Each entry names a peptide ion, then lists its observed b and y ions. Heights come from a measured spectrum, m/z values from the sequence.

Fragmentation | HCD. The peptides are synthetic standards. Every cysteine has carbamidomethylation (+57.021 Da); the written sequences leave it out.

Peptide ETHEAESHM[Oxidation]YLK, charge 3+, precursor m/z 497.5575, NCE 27
147.113 [49] = y_1
231.098 [14] = b_2
260.197 [9] = y_2
354.181 [21] = y_5^2
368.156 [15] = b_3
397.697 [88] = y_6^2
423.260 [7] = y_3
461.188 [5] = b_8^2
462.218 [6] = y_7^2
497.199 [7] = b_4
497.737 [46] = y_8^2
534.706 [21] = b_9^2
562.258 [46] = y_9^2
568.236 [7] = b_5
570.296 [31] = y_4
616.238 [27] = b_10^2
630.788 [100] = y_10^2
672.780 [28] = b_11^2
681.311 [9] = y_11^2
697.279 [23] = b_6
707.354 [10] = y_5
784.311 [6] = b_7
794.387 [10] = y_6
994.466 [6] = y_8

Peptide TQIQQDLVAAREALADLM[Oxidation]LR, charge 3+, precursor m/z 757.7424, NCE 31
175.119 [5] = y_1
230.114 [100] = b_2
343.198 [17] = b_3
471.256 [4] = b_4
548.323 [13] = y_4
602.329 [3] = y_10^2
637.848 [5] = y_11^2
663.349 [1] = y_5
673.366 [18] = y_12^2
722.901 [13] = y_13^2
734.387 [5] = y_6
779.443 [13] = y_14^2
804.939 [8] = b_15^2
836.956 [24] = y_15^2
847.471 [1] = y_7
900.985 [44] = y_16^2
965.015 [70] = y_17^2
1021.557 [71] = y_18^2

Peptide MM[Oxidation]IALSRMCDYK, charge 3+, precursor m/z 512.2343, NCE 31
147.113 [31] = y_1
279.083 [41] = b_2
310.176 [100] = y_2
392.167 [7] = b_3
425.203 [2] = y_3
463.204 [4] = b_4
480.207 [3] = y_7^2
536.749 [11] = y_8^2
572.268 [41] = y_9^2
585.234 [2] = y_4
628.810 [70] = y_10^2
702.328 [28] = y_11^2
716.274 [2] = y_5
819.422 [1] = b_7
872.375 [1] = y_6
950.462 [2] = b_8
959.407 [7] = y_7
1072.491 [6] = y_8
1110.493 [5] = b_9
1143.529 [7] = y_9

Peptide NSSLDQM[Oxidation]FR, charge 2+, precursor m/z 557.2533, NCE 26
175.119 [13] = y_1
202.082 [67] = b_2
289.114 [10] = b_3
299.144 [1] = y_4^2
322.187 [17] = y_2
356.658 [5] = y_5^2
413.200 [10] = y_6^2
456.716 [6] = y_7^2
469.223 [14] = y_3
500.232 [11] = y_8^2
517.225 [7] = b_5
597.281 [37] = y_4
712.308 [100] = y_5
825.392 [63] = y_6
912.424 [97] = y_7
999.456 [8] = y_8

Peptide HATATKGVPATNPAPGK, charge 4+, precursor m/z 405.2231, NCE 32
147.113 [13] = y_1
204.134 [20] = y_2
209.103 [28] = b_2
235.142 [25] = y_5^2
301.187 [100] = y_3
310.151 [5] = b_3
334.180 [4] = b_7^2
345.858 [5] = b_11^3
372.224 [18] = y_4
381.188 [4] = b_4
383.714 [51] = b_8^2
432.240 [4] = b_9^2
467.759 [14] = b_10^2
469.277 [43] = y_5
482.236 [4] = b_5
504.777 [2] = y_11^2
518.283 [6] = b_11^2
575.304 [5] = b_12^2
583.320 [4] = y_6
610.331 [3] = b_6
667.352 [2] = b_7
766.421 [10] = b_8

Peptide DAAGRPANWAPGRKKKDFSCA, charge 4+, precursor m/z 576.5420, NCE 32
187.071 [22] = b_2
250.086 [5] = y_2
258.108 [2] = b_3
337.118 [2] = y_3
377.186 [1] = b_8^2
470.225 [2] = b_9^2
471.231 [2] = b_5
484.186 [2] = y_4
568.284 [3] = b_6
639.321 [3] = b_7
647.340 [40] = y_11^2
682.687 [40] = y_18^3
682.859 [7] = y_12^2
706.366 [100] = y_19^3
730.045 [3] = y_20^3
738.704 [1] = b_20^3
753.364 [8] = b_8
775.898 [3] = y_13^2
916.965 [2] = y_16^2
939.443 [1] = b_9

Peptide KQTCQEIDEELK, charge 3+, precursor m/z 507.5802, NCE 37
147.113 [32] = y_1
257.161 [21] = b_2
259.623 [3] = b_4^2
260.197 [52] = y_2
323.652 [2] = b_5^2
358.208 [22] = b_3
388.174 [3] = b_6^2
389.239 [14] = y_3
502.229 [2] = b_8^2
518.282 [22] = y_4
633.309 [100] = y_5
646.298 [20] = b_5
746.393 [42] = y_6
775.340 [24] = b_6
875.436 [12] = y_7
1003.451 [1] = b_8

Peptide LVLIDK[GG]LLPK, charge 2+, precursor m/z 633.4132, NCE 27
147.113 [4] = y_1
213.160 [62] = b_2
244.166 [61] = y_2
326.244 [30] = b_3
357.250 [15] = y_3
414.253 [1] = y_6^2
439.328 [5] = b_4
470.334 [5] = y_4
470.795 [4] = y_7^2
527.337 [54] = y_8^2
554.355 [2] = b_5
576.871 [12] = y_9^2
712.472 [10] = y_5
796.493 [4] = b_6
827.499 [57] = y_6
909.577 [11] = b_7
940.583 [58] = y_7
1022.661 [34] = b_8
1053.667 [100] = y_8
1152.735 [4] = y_9

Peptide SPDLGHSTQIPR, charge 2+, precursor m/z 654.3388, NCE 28
175.119 [18] = y_1
185.092 [16] = b_2
272.172 [45] = y_2
300.119 [59] = b_3
385.256 [8] = y_3
413.203 [20] = b_4
419.730 [23] = y_7^2
448.241 [24] = y_8^2
470.225 [16] = b_5
504.783 [70] = y_9^2
513.314 [9] = y_4
562.296 [59] = y_10^2
607.283 [18] = b_6
610.823 [45] = y_11^2
614.362 [29] = y_5
701.394 [70] = y_6
838.453 [49] = y_7
895.474 [100] = y_8
1008.559 [21] = y_9
1036.506 [23] = b_10
1123.585 [23] = y_10

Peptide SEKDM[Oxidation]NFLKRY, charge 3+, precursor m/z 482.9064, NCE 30
173.092 [2] = b_3^2
182.081 [4] = y_1
217.082 [36] = b_2
290.184 [4] = y_4^2
338.182 [9] = y_2
345.177 [2] = b_3
361.145 [2] = b_6^2
363.719 [7] = y_5^2
420.740 [5] = y_6^2
434.679 [4] = b_7^2
460.204 [7] = b_4
466.277 [42] = y_3
494.258 [15] = y_7^2
551.771 [44] = y_8^2
579.361 [42] = y_4
615.819 [100] = y_9^2
680.340 [9] = y_10^2
721.282 [9] = b_6
726.430 [9] = y_5
840.473 [4] = y_6

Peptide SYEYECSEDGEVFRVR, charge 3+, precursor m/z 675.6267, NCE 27
175.119 [3] = y_1
251.103 [33] = b_2
380.145 [17] = b_3
431.748 [12] = y_7^2
489.262 [4] = y_8^2
543.209 [2] = b_4
553.783 [4] = y_9^2
597.299 [18] = y_10^2
677.314 [39] = y_11^2
741.836 [46] = y_12^2
823.367 [86] = y_13^2
862.489 [6] = y_7
887.889 [100] = y_14^2
969.420 [3] = y_15^2

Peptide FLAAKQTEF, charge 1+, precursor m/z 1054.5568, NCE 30
261.160 [52] = b_2
332.197 [100] = b_3
403.234 [43] = b_4
531.329 [15] = b_5
652.330 [41] = y_5
659.388 [73] = b_6
723.367 [10] = y_6
760.435 [26] = b_7
794.404 [11] = y_7
889.478 [23] = b_8